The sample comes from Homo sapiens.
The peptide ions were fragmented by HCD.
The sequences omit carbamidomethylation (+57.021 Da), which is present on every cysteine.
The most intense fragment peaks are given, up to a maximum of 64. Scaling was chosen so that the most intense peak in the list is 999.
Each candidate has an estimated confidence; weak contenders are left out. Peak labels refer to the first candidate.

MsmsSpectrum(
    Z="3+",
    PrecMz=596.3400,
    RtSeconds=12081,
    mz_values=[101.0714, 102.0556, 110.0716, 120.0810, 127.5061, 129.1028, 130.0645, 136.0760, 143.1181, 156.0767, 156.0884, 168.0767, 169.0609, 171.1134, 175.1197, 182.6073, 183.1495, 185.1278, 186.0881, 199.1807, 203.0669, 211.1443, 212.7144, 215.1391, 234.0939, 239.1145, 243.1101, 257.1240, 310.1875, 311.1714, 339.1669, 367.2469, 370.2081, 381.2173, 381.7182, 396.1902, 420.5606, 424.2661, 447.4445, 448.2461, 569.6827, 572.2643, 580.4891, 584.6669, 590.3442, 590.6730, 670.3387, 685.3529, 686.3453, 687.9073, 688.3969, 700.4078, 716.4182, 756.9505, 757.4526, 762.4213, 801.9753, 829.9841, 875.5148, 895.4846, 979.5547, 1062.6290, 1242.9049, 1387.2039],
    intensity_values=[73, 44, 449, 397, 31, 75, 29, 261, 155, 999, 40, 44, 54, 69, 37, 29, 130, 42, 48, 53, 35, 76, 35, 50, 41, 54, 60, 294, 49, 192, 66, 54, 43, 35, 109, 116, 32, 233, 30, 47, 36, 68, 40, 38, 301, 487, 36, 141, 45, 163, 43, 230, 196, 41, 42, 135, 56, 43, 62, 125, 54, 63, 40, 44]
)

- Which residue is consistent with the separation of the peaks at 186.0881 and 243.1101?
  A residue mass of 57.0215, that of glycine (G), matches the observed gap of 57.0220.

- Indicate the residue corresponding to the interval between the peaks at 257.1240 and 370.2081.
  They sit 113.0841 apart, and that matches leucine or isoleucine (L/I) (residue mass 113.0841).

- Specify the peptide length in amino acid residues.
  17 amino acid residues.

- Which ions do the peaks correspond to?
  y1+ +H 156.0767
y2+ +T 257.1240
y3+ +L 370.2081
y5+ +SD 572.2643
y6+ +L 685.3529
y8+ +PL 895.4846
y8++ 448.2461
y12++ 687.9073
y13++ +G 716.4182
y16++ +GGL 829.9841
b2+ +QG 186.0881
b3+ +G 243.1101
y2-H2O+ 239.1145
b2-H2O+ 168.0767
b2-NH3+ 169.0609
b4-NH3+ 339.1669
b5-NH3+ 396.1902
b8-NH3+ 762.4213
b8-H2O++ 381.2173
b8-NH3++ 381.7182
b9-NH3+ 875.5148
b14-H2O++ 700.4078
b15-H2O++ 756.9505
b15-NH3++ 757.4526
a1+ 101.0714
parent-H2O+++ 590.3442
parent-NH3+++ 590.6730
GL-CO internal 143.1181
GL internal 171.1134
PI-CO internal 183.1495
SD internal 203.0669
PI internal 211.1443
LT internal 215.1391
PIR internal 367.2469
GPIR internal 424.2661
imm H 110.0716

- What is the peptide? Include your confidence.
  QGGLGPIRIPLLSDLTH, 0.90